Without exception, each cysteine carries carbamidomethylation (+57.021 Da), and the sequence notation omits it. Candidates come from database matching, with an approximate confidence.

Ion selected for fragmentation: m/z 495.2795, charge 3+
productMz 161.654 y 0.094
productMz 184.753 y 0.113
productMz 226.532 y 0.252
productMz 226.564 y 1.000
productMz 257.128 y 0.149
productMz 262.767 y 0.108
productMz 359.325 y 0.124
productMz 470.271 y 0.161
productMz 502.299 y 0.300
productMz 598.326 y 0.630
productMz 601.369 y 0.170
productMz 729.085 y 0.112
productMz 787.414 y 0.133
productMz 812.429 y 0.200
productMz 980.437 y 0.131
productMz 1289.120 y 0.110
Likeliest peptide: RALEAGVDAVANAVK
Estimated confidence: highly likely
Molecular formula: C63H110N20O21
Mass error: +0.8 ppm
Share of listed intensity explained: 39%
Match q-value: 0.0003
Stretches of unproven order: R1-E4, A5-G6, V7-D8, A11-K15
Annotation: 470.271: b4, 502.299: y5, 598.326: b6, 601.369: y6, 812.429: b8

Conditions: The proteins were cleaved with trypsin. Mass spectrometer used: Orbitrap Exploris 480.